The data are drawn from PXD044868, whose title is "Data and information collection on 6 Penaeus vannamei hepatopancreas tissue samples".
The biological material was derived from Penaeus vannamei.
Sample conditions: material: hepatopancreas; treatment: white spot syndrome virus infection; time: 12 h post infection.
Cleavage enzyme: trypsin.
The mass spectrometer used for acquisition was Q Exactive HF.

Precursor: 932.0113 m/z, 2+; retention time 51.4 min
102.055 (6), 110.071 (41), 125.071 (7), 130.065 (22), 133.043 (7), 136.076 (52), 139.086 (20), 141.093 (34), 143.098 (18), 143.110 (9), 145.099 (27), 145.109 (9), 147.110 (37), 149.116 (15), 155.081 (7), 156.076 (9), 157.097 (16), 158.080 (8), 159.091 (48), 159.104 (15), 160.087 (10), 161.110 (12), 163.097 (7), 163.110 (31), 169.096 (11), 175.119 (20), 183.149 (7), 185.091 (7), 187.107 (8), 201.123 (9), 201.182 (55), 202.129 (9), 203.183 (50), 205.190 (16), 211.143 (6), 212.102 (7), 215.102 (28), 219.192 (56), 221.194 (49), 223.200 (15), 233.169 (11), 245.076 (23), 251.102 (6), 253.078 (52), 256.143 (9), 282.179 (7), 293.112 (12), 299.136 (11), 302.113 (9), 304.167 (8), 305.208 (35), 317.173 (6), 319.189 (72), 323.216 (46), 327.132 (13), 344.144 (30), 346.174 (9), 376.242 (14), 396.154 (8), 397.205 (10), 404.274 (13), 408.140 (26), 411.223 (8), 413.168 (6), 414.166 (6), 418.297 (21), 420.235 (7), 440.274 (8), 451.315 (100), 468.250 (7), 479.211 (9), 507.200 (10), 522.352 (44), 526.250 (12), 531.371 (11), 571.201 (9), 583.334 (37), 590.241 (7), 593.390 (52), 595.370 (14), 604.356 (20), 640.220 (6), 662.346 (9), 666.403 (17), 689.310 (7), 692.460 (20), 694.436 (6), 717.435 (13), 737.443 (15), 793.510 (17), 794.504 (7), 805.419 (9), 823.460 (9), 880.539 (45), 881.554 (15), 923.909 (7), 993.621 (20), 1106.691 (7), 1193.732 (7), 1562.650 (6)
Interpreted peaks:
mz,ion
451.315,y1 +K(itraq8)
522.352,y2 +A
593.390,y3 +A
692.460,y4 +V
793.510,y5 +T
880.539,y6 +S
993.621,y7 +L
1106.691,y8 +L
1193.732,y9 +S
215.102,b2 +VD
344.144,b3 +E
507.200,b4 +Y
187.107,a2
479.211,a4
396.154,internal YYS-H2O
408.140,internal DEY
414.166,internal YYS
571.201,internal DEYY
102.055,Imm-E
136.076,Imm-Y
Candidate: VDEYYSLLSTVAAK(itraq8)
Chance of being right: 0.99
Also possible: none
Monoisotopic mass: 1861.9980 Da; Precursor error: +5.4 ppm; Share of listed intensity explained: 27%; Bond coverage: 12 of 13; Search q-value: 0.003; Protein match: Putative alpha-2-macroglobulin receptor-associated protein (C7M84_005991, A0A423TG43); Order taken from the database: V1-D2